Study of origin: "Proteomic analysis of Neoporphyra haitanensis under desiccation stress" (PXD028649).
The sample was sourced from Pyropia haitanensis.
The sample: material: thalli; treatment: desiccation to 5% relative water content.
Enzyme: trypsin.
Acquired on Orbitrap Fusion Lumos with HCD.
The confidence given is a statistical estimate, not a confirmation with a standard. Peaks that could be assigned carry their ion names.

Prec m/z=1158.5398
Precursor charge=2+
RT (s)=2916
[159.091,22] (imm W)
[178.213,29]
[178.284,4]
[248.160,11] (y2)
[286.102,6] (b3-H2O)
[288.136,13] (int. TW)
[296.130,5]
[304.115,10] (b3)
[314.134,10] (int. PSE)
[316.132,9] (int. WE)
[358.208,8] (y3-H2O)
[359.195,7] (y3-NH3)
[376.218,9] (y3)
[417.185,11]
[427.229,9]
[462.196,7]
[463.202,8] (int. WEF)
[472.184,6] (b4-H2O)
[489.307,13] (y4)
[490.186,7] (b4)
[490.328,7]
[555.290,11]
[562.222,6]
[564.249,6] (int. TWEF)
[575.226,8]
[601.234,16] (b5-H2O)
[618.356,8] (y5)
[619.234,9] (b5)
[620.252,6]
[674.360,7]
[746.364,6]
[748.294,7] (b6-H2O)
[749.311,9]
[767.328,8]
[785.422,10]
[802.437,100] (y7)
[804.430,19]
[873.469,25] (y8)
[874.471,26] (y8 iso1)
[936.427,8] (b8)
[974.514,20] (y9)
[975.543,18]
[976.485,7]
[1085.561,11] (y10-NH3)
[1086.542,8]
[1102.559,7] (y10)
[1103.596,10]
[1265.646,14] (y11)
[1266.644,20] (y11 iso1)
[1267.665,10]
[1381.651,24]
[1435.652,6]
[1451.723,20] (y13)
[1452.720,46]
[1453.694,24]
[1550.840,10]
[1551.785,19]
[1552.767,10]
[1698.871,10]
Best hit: SDTWEFVADYQTAPSELQTK (confidence 0.99)
Theoretical neutral mass: 2315.0594 Da | Share of listed intensity explained: 54% | Bonds covered: 14 of 19 | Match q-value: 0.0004 | Observed mass: 2315.065 Da